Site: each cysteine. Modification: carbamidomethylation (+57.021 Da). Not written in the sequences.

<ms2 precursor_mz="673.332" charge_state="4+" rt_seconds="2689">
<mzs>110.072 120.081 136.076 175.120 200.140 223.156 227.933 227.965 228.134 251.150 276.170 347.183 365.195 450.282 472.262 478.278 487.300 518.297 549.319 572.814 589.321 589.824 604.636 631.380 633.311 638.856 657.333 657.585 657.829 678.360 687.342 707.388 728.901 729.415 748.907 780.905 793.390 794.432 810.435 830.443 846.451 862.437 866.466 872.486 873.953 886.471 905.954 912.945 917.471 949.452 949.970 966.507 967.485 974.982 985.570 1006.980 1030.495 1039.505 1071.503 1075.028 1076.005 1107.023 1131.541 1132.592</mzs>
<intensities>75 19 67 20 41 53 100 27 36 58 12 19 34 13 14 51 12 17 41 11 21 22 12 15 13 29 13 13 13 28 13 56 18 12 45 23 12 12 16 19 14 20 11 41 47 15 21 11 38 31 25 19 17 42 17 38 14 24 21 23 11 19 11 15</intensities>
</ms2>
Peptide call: HLNLAEN[Deamidated]SSYM[Oxidation]HVYRELEQAIR
P(correct): 98%
Lower-ranked matches: none in contention
Mods: deamidation on N7 and oxidation on M11 | Matched intensity: 63% | Bonds covered: 14 of 21 | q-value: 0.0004 | Order not shown by the fragments: H1-L2, Y14-E18, Q19-I21
Matched peaks:
110.072: immonium H
136.076: immonium Y
175.120: y1
200.140: internal LN-CO
223.156: a2
228.134: internal LN
251.150: b2
347.183: b3-H2O
365.195: b3
450.282: a4
478.278: b4
487.300: y4
549.319: b5
589.321: y9++
589.824: y9++ 13C
633.311: y15+++
638.856: y10++
657.333: prec-CH4SO++++
657.585: prec-CH4SO++++ 13C
678.360: b6
707.388: y11++
748.907: y12-CH4SO++
780.905: y12++
793.390: b7
862.437: y13++
873.953: y14-CH4SO++
905.954: y14++
974.982: y16-CH4SO++
1006.980: y16++
1039.505: y17-CH4SO++
1071.503: y17++
1075.028: y18-CH4SO++
1107.023: y18++

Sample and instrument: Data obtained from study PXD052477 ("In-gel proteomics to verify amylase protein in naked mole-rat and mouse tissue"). Species in the dataset: Mus musculus and Heterocephalus glaber. The study asks how naked mole-rat hearts handle glycogen under anoxia and whether amylase protein is present in naked mole-rat and mouse organs. Heart, liver and brain homogenates from both species were separated by SDS-PAGE, and bands in the expected amylase size ranges were excised and analysed by proteomics to verify amylase. Sample details: extract: in-gel tryptic digest. Protein cleavage by trypsin. Note that the data were acquired on Orbitrap Exploris 480 with HCD fragmentation.